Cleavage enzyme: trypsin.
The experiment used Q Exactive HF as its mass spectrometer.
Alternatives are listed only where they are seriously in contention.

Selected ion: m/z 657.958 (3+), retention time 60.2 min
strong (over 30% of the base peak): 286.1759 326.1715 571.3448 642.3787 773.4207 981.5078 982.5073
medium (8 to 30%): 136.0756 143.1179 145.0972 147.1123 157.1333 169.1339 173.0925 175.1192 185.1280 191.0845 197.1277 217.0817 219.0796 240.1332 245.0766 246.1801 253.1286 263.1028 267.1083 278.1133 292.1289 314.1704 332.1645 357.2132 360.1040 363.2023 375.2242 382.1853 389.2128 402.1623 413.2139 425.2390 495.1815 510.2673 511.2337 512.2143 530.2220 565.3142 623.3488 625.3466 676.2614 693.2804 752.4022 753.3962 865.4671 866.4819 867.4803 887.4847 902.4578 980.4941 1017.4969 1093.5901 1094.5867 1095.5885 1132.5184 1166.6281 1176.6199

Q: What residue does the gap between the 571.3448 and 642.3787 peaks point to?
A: The gap is 71.0339, which matches alanine (A), residue mass 71.0371.

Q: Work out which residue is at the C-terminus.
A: Lysine, i.e. K.

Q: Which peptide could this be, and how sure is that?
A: TANDAGYFDN[Deamidated]EMAPVEVK, confident

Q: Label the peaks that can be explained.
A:
mz,ion
147.11,y(1)
246.18,y(2)
375.22,y(3)
571.34,y(5)
286.18,y(5)^2+
642.38,y(6)
773.42,y(7)
902.46,y(8)
1017.50,y(9)
1132.52,y(10)
173.09,b(2)
402.16,b(4)
530.22,b(6)
693.28,b(7)
357.21,y(3)-18
625.35,y(6)-17
512.21,b(6)-18
676.26,b(7)-17
145.10,a(2)
169.13,int. PV-28
197.13,int. PV
217.08,int. N[Deamidated]E-28
245.08,int. N[Deamidated]E
263.10,int. FD
292.13,int. AGY
326.17,int. PVE
360.10,int. DN[Deamidated]E
425.24,int. PVEV
136.08,Y immonium

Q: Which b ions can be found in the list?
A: b2, b4, b6 and b7.

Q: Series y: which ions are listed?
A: y1, y2, y3, y5, y6, y7, y8, y9 and y10.

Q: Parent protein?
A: 3-ketoacyl-CoA thiolase, mitochondrial (ACAA2, Q3T0R7), residues 192 to 209.